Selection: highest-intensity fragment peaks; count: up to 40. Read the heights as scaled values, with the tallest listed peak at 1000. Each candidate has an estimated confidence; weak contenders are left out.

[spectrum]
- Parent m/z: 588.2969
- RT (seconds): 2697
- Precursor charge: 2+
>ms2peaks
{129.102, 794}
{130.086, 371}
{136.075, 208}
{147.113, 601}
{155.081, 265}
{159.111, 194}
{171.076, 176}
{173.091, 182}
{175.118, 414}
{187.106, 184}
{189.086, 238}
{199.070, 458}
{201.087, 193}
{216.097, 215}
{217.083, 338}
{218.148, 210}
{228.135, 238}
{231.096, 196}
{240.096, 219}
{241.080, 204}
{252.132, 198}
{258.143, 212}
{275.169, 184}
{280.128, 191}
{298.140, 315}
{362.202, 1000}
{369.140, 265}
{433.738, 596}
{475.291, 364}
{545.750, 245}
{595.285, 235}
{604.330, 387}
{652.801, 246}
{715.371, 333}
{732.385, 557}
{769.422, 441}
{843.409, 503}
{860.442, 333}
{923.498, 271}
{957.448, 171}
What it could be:
- ESVQQEISQK | 99%
Molecular formula: C48H82N14O20 | Mass error: -3.2 ppm | Backbone bonds with an ion: 8 of 9 | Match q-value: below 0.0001 | Protein match: Titin (Ttn, A0A8I5ZUN3) | Location: 33343-33352 | Organism: Rattus norvegicus
Peak assignments:
y1	147.113
y2	275.169
y3	362.202
y4	475.291
y5	604.330
y6	732.385
y7	860.442
b2	217.083
y1-H2O	129.102
y1-NH3	130.086
y2-NH3	258.143
y6-NH3	715.371
y7-NH3	843.409
b2-H2O	199.070
b3-H2O	298.140
a2	189.086
internal-SV-CO	159.111
internal-SV	187.106
internal-SQ	216.097
internal-VQ	228.135

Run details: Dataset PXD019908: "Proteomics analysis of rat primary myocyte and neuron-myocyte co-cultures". The sample was obtained from Rattus norvegicus. Cleavage enzyme: trypsin. The instrument used was Q Exactive.